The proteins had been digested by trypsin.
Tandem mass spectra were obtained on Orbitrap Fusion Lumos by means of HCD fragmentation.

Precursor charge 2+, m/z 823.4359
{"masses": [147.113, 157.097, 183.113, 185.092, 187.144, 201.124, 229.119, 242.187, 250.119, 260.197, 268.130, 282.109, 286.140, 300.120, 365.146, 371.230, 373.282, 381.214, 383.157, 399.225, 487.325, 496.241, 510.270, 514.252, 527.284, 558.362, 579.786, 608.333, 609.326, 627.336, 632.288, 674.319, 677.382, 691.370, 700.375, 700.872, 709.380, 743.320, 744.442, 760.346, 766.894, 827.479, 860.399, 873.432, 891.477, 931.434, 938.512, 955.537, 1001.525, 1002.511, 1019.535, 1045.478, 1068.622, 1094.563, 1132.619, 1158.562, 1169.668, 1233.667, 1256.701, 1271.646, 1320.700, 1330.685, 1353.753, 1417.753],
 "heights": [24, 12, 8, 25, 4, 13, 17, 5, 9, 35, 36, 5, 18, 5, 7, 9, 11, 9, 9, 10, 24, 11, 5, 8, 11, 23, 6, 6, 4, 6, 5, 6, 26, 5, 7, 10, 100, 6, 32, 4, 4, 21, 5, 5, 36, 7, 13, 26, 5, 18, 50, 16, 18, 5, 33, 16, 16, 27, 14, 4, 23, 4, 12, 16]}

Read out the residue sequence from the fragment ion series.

The 2+ precursor at m/z 823.4359 corresponds to a neutral mass of 1644.857 Da.

The y series is read from the C-terminus and starts from water plus a proton (19.018):
y1 147.113: +128.095 = K
y2 260.197: +113.084 = L/I
y3 373.282: +113.085 = L/I
y4 487.325: +114.043 = N
y5 558.362: +71.037 = A
y6 744.442: +186.080 = W
y7 891.477: +147.035 = M(+15.99)
y8 1019.535: +128.058 = Q
y9 1132.619: +113.084 = L/I
y10 1233.667: +101.048 = T
y11 1320.700: +87.033 = S
y12 1417.753: +97.053 = P
End of the y ladder to MH+: 228.11 = a gap that could be D + L/I, or E + V, or M + P

b ladder as read from the N-terminus, with a proton (1.007) as the base:
b2 229.119: +228.112 = a gap that could be D + L/I, or E + V, or M + P
b? 514.252: +285.133 = a gap that could be E + R, or V + W
b? 627.336: +113.084 = L/I

Sequence with mass gaps: [gap 228.112]PSTLQM(+15.99)WANLLK. Leu and Ile weigh the same, so both are written L.

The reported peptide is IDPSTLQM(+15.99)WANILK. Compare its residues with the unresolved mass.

- ID: calculated 228.111, observed 228.112
Its calculated mass is 1644.855 Da, and the precursor gives 1644.857.

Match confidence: confident, 99%
Marked peaks:
- y1, 147.11
- internal PS-CO, 157.10
- internal PS, 185.09
- a2, 201.12
- b2, 229.12
- y2-H2O, 242.19
- y2, 260.20
- internal PST-H2O, 268.13
- internal DPS-H2O, 282.11
- internal PST, 286.14
- internal DPS, 300.12
- y3, 373.28
- internal PSTL, 399.23
- y4, 487.33
- b5-H2O, 496.24
- y8²⁺, 510.27
- b5, 514.25
- internal PSTLQ, 527.28
- y5, 558.36
- y10-H2O²⁺, 608.33
- b6-H2O, 609.33
- b6, 627.34
- internal PSTLQM(+15.99), 674.32
- y12-CH4SO²⁺, 677.38
- y12-H2O²⁺, 700.38
- y12-NH3²⁺, 700.87
- y12²⁺, 709.38
- y6, 744.44
- y13²⁺, 766.89
- y7-CH4SO, 827.48
- y7, 891.48
- y8-CH4SO, 955.54
- y8-NH3, 1002.51
- y8, 1019.54
- y9-CH4SO, 1068.62
- y9, 1132.62
- y10-CH4SO, 1169.67
- y10, 1233.67
- y11-CH4SO, 1256.70
- y11, 1320.70
- y12-CH4SO, 1353.75
- y12, 1417.75